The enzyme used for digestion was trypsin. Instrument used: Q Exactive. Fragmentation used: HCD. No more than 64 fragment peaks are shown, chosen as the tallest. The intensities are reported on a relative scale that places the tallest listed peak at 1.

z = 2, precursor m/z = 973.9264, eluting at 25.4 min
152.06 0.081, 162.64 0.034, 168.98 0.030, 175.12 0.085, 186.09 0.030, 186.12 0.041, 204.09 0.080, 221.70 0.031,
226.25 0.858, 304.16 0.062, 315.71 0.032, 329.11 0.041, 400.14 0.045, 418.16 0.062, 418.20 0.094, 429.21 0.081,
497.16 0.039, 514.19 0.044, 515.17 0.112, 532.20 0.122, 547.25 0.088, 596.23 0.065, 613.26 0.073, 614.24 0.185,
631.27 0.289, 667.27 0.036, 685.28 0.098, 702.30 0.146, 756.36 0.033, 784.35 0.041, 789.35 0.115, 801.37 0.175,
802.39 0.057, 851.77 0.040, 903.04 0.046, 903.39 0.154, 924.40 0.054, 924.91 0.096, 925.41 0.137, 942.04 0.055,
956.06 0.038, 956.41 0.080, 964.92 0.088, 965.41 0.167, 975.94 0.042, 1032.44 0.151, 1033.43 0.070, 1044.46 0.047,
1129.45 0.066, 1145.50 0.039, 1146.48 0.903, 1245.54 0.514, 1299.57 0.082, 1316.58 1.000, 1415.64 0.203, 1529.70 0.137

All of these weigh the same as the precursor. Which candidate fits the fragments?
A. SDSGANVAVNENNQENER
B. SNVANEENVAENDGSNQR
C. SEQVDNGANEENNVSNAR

Choose A, SDSGANVAVNENNQENER. Count the b and y ions that match: 18 for A, 1 for B and 1 for C.

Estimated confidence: 0.99
Fragment assignments: 175.12 is y1, 186.09 is internal-AN, 304.16 is y2, 329.11 is b4-H2O, 400.14 is b5-H2O, 418.16 is b5, 418.20 is y3, 514.19 is b6-H2O, 515.17 is b6-NH3, 532.20 is b6, 547.25 is y4, 613.26 is b7-H2O, 614.24 is b7-NH3, 631.27 is b7, 685.28 is b8-NH3, 702.30 is b8, 784.35 is b9-NH3, 789.35 is y6, 801.37 is b9, 903.39 is y7, 964.92 is p-H2O^2, 965.41 is p-NH3^2, 1032.44 is y8, 1044.46 is b11, 1129.45 is y9-NH3, 1146.48 is y9, 1245.54 is y10, 1299.57 is y11-NH3, 1316.58 is y11, 1415.64 is y12, 1529.70 is y13